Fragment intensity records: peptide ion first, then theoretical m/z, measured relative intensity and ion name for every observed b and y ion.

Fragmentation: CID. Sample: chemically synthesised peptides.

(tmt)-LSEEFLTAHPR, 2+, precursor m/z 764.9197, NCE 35
272.172 <0.23>(y(2)) 343.254 <0.34>(b(1)) 409.231 <0.15>(y(3))
430.286 <0.17>(b(2)) 480.268 <0.17>(y(4)) 485.759 <0.01>(y(8) 2+)
559.329 <0.42>(b(3)) 581.315 <0.27>(y(5)) 593.796 <0.02>(y(10) 2+)
629.337 <0.14>(b(9) 2+) 677.864 <0.06>(b(10) 2+) 688.371 <0.65>(b(4))
694.399 <0.26>(y(6)) 835.440 <0.42>(b(5)) 841.468 <0.66>(y(7))
948.524 <0.40>(b(6)) 970.510 <0.58>(y(8)) 1049.572 <0.31>(b(7))
1099.553 <0.25>(y(9)) 1120.609 <0.55>(b(8)) 1186.585 <1.00>(y(10))
1257.668 <0.37>(b(9)) 1354.720 <0.12>(b(10))

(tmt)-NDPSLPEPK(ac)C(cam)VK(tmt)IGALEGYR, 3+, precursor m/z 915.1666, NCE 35
344.213 <0.03>(b(1)) 395.204 <0.05>(y(3)) 459.240 <0.33>(b(2))
524.246 <0.02>(y(4)) 618.369 <0.02>(y(9) 2+) 625.335 <0.01>(b(9) 2+)
637.330 <0.01>(y(5)) 643.325 <0.02>(b(4)) 667.903 <0.01>(y(10) 2+)
708.367 <0.02>(y(6)) 747.919 <0.04>(y(11) 2+) 756.409 <0.09>(b(5))
765.389 <0.07>(y(7)) 832.971 <0.01>(y(12) 2+) 878.473 <0.05>(y(8))
881.498 <0.49>(y(13) 2+) 933.513 <0.06>(b(12) 2+) 946.019 <0.01>(y(14) 2+)
982.504 <0.12>(b(7)) 990.055 <0.03>(b(13) 2+) 994.545 <0.25>(y(15) 2+)
1018.566 <0.02>(b(14) 2+) 1051.088 <0.05>(y(16) 2+) 1054.085 <0.02>(b(15) 2+)
1094.604 <0.02>(y(17) 2+) 1110.627 <0.03>(b(16) 2+) 1143.130 <1.00>(y(18) 2+)
1175.148 <0.09>(b(17) 2+) 1200.643 <0.02>(y(19) 2+) 1203.659 <0.02>(b(18) 2+)
1235.731 <0.02>(y(9)) 1249.663 <0.01>(b(9)) 1285.190 <0.03>(b(19) 2+)
1334.799 <0.01>(y(10)) 1494.830 <0.01>(y(11)) 1761.988 <0.02>(y(13))
1891.031 <0.01>(y(14))

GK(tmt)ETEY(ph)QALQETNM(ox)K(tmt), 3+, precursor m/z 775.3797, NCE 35
262.159 <0.05>(y(2) 2+) 272.668 <0.07>(b(3) 2+) 369.704 <0.03>(y(4) 2+)
376.276 <0.55>(y(1)) 387.713 <0.04>(b(5) 2+) 415.287 <0.08>(b(2))
434.226 <0.04>(y(5) 2+) 498.255 <0.15>(y(6) 2+) 509.228 <0.07>(b(6) 2+)
523.311 <0.31>(y(2)) 544.329 <0.08>(b(3)) 554.797 <0.14>(y(7) 2+)
573.258 <0.21>(b(7) 2+) 590.316 <0.19>(y(8) 2+) 608.776 <0.36>(b(8) 2+)
637.354 <0.35>(y(3)) 645.377 <0.20>(b(4)) 654.345 <0.13>(y(9) 2+)
665.318 <0.61>(b(9) 2+) 729.347 <1.00>(b(10) 2+) 738.402 <0.70>(y(4))
793.869 <0.26>(b(11) 2+) 840.381 <0.04>(y(11) 2+) 844.393 <0.41>(b(12) 2+)
867.444 <0.55>(y(5)) 890.905 <0.09>(y(12) 2+) 901.414 <0.44>(b(13) 2+)
955.426 <0.19>(y(13) 2+) 974.932 <0.22>(b(14) 2+) 995.503 <0.32>(y(6))
1017.449 <0.12>(b(6)) 1108.587 <0.19>(y(7)) 1145.508 <0.16>(b(7))
1179.624 <0.05>(y(8)) 1216.545 <0.10>(b(8)) 1307.683 <0.02>(y(9))
1329.629 <0.17>(b(9)) 1457.688 <0.02>(b(10))

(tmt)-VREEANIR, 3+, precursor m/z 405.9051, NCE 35
175.119 <0.27>(y(1)) 201.627 <0.01>(y(3) 2+) 243.174 <0.14>(b(2) 2+)
288.203 <0.13>(y(2)) 301.666 <0.02>(y(5) 2+) 307.695 <0.15>(b(3) 2+)
329.239 <0.15>(b(1)) 366.188 <0.02>(y(6) 2+) 372.216 <0.40>(b(4) 2+)
402.246 <0.06>(y(3)) 444.238 <0.03>(y(7) 2+) 464.756 <1.00>(b(6) 2+)
473.283 <0.42>(y(4)) 485.340 <0.02>(b(2)) 521.298 <0.42>(b(7) 2+)
602.326 <0.13>(y(5)) 731.368 <0.06>(y(6)) 928.505 <0.06>(b(6))

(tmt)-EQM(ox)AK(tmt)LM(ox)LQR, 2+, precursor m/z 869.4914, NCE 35
303.178 <0.06>(y(2)) 359.213 <0.32>(b(1)) 416.262 <0.14>(y(3))
487.271 <0.55>(b(2)) 517.323 <0.02>(y(6) 2+) 531.805 <0.04>(b(5) 2+)
563.297 <0.36>(y(4)) 588.347 <0.08>(b(6) 2+) 626.359 <0.36>(y(8) 2+)
634.307 <0.20>(b(3)) 661.864 <0.05>(b(7) 2+) 676.381 <0.57>(y(5))
690.389 <1.00>(y(9) 2+) 705.344 <0.17>(b(4)) 718.406 <0.06>(b(8) 2+)
782.436 <0.23>(b(9) 2+) 1033.639 <0.14>(y(6)) 1062.602 <0.25>(b(5))
1104.676 <0.19>(y(7)) 1175.686 <0.25>(b(6)) 1251.711 <0.14>(y(8))
1322.721 <0.22>(b(7)) 1379.770 <0.27>(y(9)) 1435.805 <0.25>(b(8))
1563.864 <0.51>(b(9))

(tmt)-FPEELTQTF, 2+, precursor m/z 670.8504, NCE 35
267.134 <0.45>(y(2)) 377.239 <0.30>(b(1)) 395.193 <0.15>(y(3))
474.291 <0.25>(b(2)) 496.240 <0.25>(y(4)) 603.334 <0.15>(b(3))
609.324 <0.15>(y(5)) 732.377 <0.15>(b(4)) 738.367 <0.10>(y(6))
845.461 <0.60>(b(5)) 946.508 <0.45>(b(6)) 964.462 <0.20>(y(8))
1074.567 <1.00>(b(7)) 1175.615 <0.05>(b(8))

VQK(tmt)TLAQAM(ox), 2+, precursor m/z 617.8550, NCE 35
237.090 <0.10>(y(2)) 365.149 <0.04>(y(3)) 436.186 <0.07>(y(4))
499.813 <0.07>(b(7) 2+) 504.291 <0.02>(y(7) 2+) 535.332 <0.40>(b(8) 2+)
549.270 <0.03>(y(5)) 568.321 <0.03>(y(8) 2+) 585.392 <1.00>(b(3))
650.318 <0.03>(y(6)) 686.440 <0.03>(b(4)) 799.524 <0.11>(b(5))
870.561 <0.16>(b(6)) 998.620 <0.22>(b(7)) 1007.576 <0.03>(y(7))
1069.657 <0.15>(b(8))

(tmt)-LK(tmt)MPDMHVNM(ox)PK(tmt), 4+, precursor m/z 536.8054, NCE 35
237.168 <0.01>(y(2) 2+) 310.686 <0.02>(y(3) 2+) 350.760 <0.01>(b(2) 2+)
367.707 <0.04>(y(4) 2+) 376.276 <0.06>(y(1)) 416.280 <0.02>(b(3) 2+)
417.241 <0.02>(y(5) 2+) 438.556 <0.15>(y(9) 3+) 470.938 <0.08>(b(8) 3+)
473.328 <0.32>(y(2)) 482.236 <0.01>(y(10) 3+) 485.771 <0.02>(y(6) 2+)
508.953 <0.18>(b(9) 3+) 522.320 <1.00>(b(5) 2+) 551.291 <0.31>(y(7) 2+)
557.964 <0.10>(b(10) 3+) 587.840 <0.16>(b(6) 2+) 601.322 <0.01>(y(11) 3+)
620.364 <0.03>(y(3)) 656.370 <0.28>(b(7) 2+) 657.331 <0.07>(y(9) 2+)
705.904 <0.09>(b(8) 2+) 734.407 <0.06>(y(4)) 762.925 <0.03>(b(9) 2+)
833.475 <0.03>(y(5))

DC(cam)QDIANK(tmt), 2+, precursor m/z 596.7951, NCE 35
276.065 <0.06>(b(2)) 376.276 <0.37>(y(1)) 404.123 <0.03>(b(3))
459.266 <0.10>(y(6) 2+) 490.319 <0.59>(y(2)) 519.150 <0.22>(b(4))
539.282 <0.07>(y(7) 2+) 561.356 <1.00>(y(3)) 632.234 <0.49>(b(5))
674.440 <0.09>(y(4)) 703.272 <0.38>(b(6)) 789.467 <0.11>(y(5))
817.315 <0.12>(b(7)) 917.525 <0.06>(y(6))

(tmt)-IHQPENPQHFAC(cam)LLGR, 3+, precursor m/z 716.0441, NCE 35
232.140 <0.04>(y(2)) 304.690 <0.09>(b(3) 2+) 343.254 <0.16>(b(1))
345.224 <0.06>(y(3)) 353.216 <0.01>(b(4) 2+) 417.737 <0.11>(b(5) 2+)
418.726 <0.02>(y(7) 2+) 458.309 <0.10>(y(4)) 474.759 <0.34>(b(6) 2+)
480.313 <0.33>(b(2)) 487.255 <0.38>(y(8) 2+) 523.285 <0.14>(b(7) 2+)
551.285 <0.06>(y(9) 2+) 587.314 <0.37>(b(8) 2+) 599.811 <0.92>(y(10) 2+)
608.372 <0.81>(b(3)) 618.339 <0.25>(y(5)) 655.844 <0.45>(b(9) 2+)
656.833 <0.51>(y(11) 2+) 689.376 <0.84>(y(6)) 721.354 <0.04>(y(12) 2+)
729.378 <0.12>(b(10) 2+) 764.897 <0.20>(b(11) 2+) 769.880 <0.54>(y(13) 2+)
833.910 <0.06>(y(14) 2+) 834.467 <0.53>(b(5)) 836.445 <1.00>(y(7))
844.912 <0.06>(b(12) 2+) 901.454 <0.15>(b(13) 2+) 902.439 <0.26>(y(15) 2+)
948.510 <0.80>(b(6)) 957.996 <0.17>(b(14) 2+) 973.504 <0.82>(y(8))
986.507 <0.15>(b(15) 2+) 1045.563 <0.02>(b(7)) 1101.562 <0.09>(y(9))
1173.621 <0.20>(b(8)) 1198.615 <0.27>(y(10)) 1312.658 <0.06>(y(11))
1538.753 <0.04>(y(13))

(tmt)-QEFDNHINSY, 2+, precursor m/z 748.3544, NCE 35
269.113 <0.01>(y(2)) 358.229 <0.05>(b(1)) 383.156 <0.03>(y(3))
487.271 <0.56>(b(2)) 496.240 <0.02>(y(4)) 500.738 <1.00>(b(6) 2+)
505.222 <0.02>(y(8) 2+) 557.280 <0.54>(b(7) 2+) 569.744 <0.01>(y(9) 2+)
614.301 <0.94>(b(8) 2+) 633.299 <0.06>(y(5)) 634.340 <0.10>(b(3))
657.817 <0.95>(b(9) 2+) 749.367 <0.04>(b(4)) 862.369 <0.04>(y(7))
863.410 <0.44>(b(5)) 1000.469 <0.29>(b(6)) 1009.437 <0.02>(y(8))
1113.553 <0.20>(b(7)) 1138.480 <0.07>(y(9))

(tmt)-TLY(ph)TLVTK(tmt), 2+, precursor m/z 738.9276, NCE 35
331.218 <0.20>(b(1)) 376.276 <0.41>(y(1)) 444.302 <0.12>(b(2))
477.323 <1.00>(y(2)) 576.392 <0.41>(y(3)) 687.332 <0.12>(b(3))
788.379 <0.07>(b(4)) 790.524 <0.26>(y(5)) 901.463 <0.19>(b(5))
1000.532 <0.53>(b(6)) 1033.553 <0.19>(y(6)) 1101.579 <0.06>(b(7))
1146.637 <0.29>(y(7))

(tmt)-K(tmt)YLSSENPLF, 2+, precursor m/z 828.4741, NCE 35
376.223 <0.06>(y(3)) 490.266 <0.03>(y(4)) 519.323 <0.02>(b(5) 2+)
583.845 <0.16>(b(6) 2+) 587.428 <0.04>(b(1)) 640.866 <1.00>(b(7) 2+)
689.393 <0.56>(b(8) 2+) 706.341 <0.02>(y(6)) 745.935 <0.85>(b(9) 2+)
750.491 <0.05>(b(2)) 793.373 <0.01>(y(7)) 863.576 <0.06>(b(3))
906.457 <0.01>(y(8)) 950.608 <0.09>(b(4)) 1037.640 <0.02>(b(5))
1166.682 <0.10>(b(6)) 1280.725 <0.30>(b(7))

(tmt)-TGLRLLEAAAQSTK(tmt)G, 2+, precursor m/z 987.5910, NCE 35
388.239 <0.04>(b(2)) 433.297 <0.22>(y(2)) 501.323 <0.09>(b(3))
534.345 <0.18>(y(3)) 542.340 <0.13>(b(8) 2+) 546.298 <0.04>(y(9) 2+)
602.840 <0.04>(y(10) 2+) 613.377 <0.16>(b(10) 2+) 621.377 <0.38>(y(4))
657.424 <0.22>(b(4)) 659.382 <0.07>(y(11) 2+) 677.406 <0.09>(b(11) 2+)
720.922 <0.09>(b(12) 2+) 737.433 <0.11>(y(12) 2+) 749.435 <0.22>(y(5))
770.509 <0.22>(b(5)) 771.446 <0.18>(b(13) 2+) 793.975 <0.13>(y(13) 2+)
820.473 <0.49>(y(6)) 822.486 <0.11>(y(14) 2+) 883.593 <0.27>(b(6))
891.510 <0.60>(y(7)) 950.075 <0.91>(b(14) 2+) 962.547 <1.00>(y(8))
1012.635 <0.69>(b(7)) 1083.672 <0.16>(b(8)) 1091.589 <0.27>(y(9))
1154.709 <0.24>(b(9)) 1204.673 <0.13>(y(10)) 1225.747 <0.20>(b(10))
1317.758 <0.22>(y(11)) 1353.805 <0.29>(b(11)) 1440.837 <0.09>(b(12))
1473.859 <0.02>(y(12)) 1541.885 <0.13>(b(13)) 1643.964 <0.04>(y(14))